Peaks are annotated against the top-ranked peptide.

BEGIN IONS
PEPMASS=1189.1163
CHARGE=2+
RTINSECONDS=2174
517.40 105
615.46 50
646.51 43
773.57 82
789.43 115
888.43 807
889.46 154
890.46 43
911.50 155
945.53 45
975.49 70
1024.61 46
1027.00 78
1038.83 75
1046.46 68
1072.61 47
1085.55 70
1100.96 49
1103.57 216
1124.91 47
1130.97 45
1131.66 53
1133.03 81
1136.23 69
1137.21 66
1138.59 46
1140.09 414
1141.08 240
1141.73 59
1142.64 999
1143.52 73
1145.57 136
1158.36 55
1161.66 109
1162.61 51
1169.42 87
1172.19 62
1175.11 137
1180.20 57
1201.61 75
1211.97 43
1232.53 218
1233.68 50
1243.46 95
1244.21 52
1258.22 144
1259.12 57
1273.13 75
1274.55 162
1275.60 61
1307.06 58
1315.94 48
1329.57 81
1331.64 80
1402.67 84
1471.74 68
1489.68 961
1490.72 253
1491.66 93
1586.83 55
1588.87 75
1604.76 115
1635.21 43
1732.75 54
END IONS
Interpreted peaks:
y6 615.46
y8 789.43
y10 975.49
y11 1103.57
y12 1232.53
y13 1331.64
y16 1604.76
y17 1732.75
b3 517.40
b5 773.57
b7 945.53
b8 1046.46
b9 1145.57
b10 1274.55
b11 1402.67
b13 1588.87
y11-H2O 1085.55
y16-H2O 1586.83
y9 or b6 888.43
y15 or b12 1489.68
precursor-H2O^2 1180.20
y12 isotope 1233.68
b10 isotope 1275.60
First choice: [TMT6plex]-SSLQQDGTVEQSVSSGLVNGR
Estimated confidence: confident, 99%
Runners-up: -
PTMs: a TMT 6/10/11-plex tag on the N-terminus
Molecular formula: C94[13C]4H166N29[15N]O38
Monoisotopic mass: 2376.2084 Da
Mass error: +4.1 ppm
Backbone bonds with an ion: 10 of 20
Source protein: MICAL-like protein 1 (Micall1, Q8BGT6)
Protein positions: 319-339
Measured neutral mass: 2376.218 Da
Order taken from the database: S1-L3, D6-G7, S12-V13, G16-R21

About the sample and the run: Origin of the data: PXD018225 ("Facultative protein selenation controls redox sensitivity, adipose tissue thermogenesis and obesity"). Species: Mus musculus. The peptides come from proteins digested with trypsin. Fragmentation: CID; instrument: LTQ Orbitrap Velos. Fragment tolerance: 0.5 m/z.